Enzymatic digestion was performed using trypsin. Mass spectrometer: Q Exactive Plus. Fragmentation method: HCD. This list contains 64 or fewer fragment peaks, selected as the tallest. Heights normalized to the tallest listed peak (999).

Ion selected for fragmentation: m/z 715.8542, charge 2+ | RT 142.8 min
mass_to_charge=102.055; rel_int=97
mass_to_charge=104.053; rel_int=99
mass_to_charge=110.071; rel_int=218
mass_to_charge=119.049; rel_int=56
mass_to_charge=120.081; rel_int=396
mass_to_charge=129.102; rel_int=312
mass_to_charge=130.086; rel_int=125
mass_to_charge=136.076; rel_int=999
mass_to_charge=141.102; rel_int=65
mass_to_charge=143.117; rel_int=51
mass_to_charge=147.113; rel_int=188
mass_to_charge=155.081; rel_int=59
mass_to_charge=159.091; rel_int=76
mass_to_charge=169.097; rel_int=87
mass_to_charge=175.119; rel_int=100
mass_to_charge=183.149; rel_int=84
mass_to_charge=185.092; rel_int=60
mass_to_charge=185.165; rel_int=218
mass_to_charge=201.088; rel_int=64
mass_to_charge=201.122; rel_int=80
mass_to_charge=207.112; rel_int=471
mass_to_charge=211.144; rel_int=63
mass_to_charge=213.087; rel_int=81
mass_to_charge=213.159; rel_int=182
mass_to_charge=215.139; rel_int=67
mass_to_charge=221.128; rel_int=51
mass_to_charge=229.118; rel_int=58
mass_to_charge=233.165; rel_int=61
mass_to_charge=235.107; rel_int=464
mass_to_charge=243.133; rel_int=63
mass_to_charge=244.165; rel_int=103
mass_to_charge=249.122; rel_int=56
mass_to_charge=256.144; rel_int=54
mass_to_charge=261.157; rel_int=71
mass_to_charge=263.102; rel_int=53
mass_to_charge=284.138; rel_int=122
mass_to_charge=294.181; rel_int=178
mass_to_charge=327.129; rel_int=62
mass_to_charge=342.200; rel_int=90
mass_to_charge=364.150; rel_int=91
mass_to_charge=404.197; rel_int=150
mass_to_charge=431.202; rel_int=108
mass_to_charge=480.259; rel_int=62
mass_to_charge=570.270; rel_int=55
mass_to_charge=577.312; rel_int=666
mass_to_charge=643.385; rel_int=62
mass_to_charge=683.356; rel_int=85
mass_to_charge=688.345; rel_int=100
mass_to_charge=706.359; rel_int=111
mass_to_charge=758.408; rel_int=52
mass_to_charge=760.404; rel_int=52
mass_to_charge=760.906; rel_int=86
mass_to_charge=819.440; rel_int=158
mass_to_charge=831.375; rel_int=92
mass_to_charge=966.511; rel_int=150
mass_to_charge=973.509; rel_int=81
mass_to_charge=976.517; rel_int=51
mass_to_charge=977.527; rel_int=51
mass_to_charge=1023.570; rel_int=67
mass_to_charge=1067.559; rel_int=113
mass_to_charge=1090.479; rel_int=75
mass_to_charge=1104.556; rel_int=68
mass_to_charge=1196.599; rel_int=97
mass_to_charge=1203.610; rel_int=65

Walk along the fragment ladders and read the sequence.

The neutral mass is 1429.694 Da for the 2+ precursor at m/z 715.8542.

The y ions, taken from the C-terminus, build up from water plus a proton (19.018):
y1 147.113: +128.095 = K
y2 294.181: +147.068 = F
y3 480.259: +186.078 = W
y4 577.312: +97.053 = P
y5 706.359: +129.047 = E
y6 819.440: +113.081 = L/I
y7 966.511: +147.071 = F
y8 1067.559: +101.048 = T
y9 1196.599: +129.040 = E
From the final y ion to the whole peptide (MH+): 234.10 = possibly A + Y, or F + S, or H + P

Series: b; read from: N-terminus; start: a proton (1.007):
b2 235.107: +234.100 = possibly A + Y, or F + S, or H + P
b3 364.150: +129.043 = E

Sequence with mass gaps: <gap 234.100>ETFLEPWFK. L stands for leucine or isoleucine, which have the same mass.

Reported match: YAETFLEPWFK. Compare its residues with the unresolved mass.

234.100 = YA (calculated 234.100)
The whole peptide comes to 1429.692 Da, against 1429.694 measured.

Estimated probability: 99%
Interpreted peaks: imm E = 102.055 | imm F = 120.081 | y(1)-H2O = 129.102 | y(1)-NH3 = 130.086 | imm Y = 136.076 | y(1) = 147.113 | imm W = 159.091 | int. AE = 201.088 | a(2) = 207.112 | int. LE-CO = 215.139 | int. TF-CO = 221.128 | int. FL-CO = 233.165 | b(2) = 235.107 | int. LE = 243.133 | int. TF = 249.122 | int. PW-CO = 256.144 | int. FL = 261.157 | int. PW = 284.138 | y(2) = 294.181 | b(3) = 364.150 | y(3) = 480.259 | y(4) = 577.312 | y(5)-H2O = 688.345 | y(5) = 706.359 | y(6) = 819.440 | y(7) = 966.511 | y(8) = 1067.559 | y(9) = 1196.599
Another precursor seems to contribute: M[Oxidation]LLDPMGGIVMTNDGNAILR (3+, m/z 716.36): y(1) = 175.119 | y(6) = 643.385 | b(8) = 831.375 | y(9) = 973.509 | y(11) = 1203.610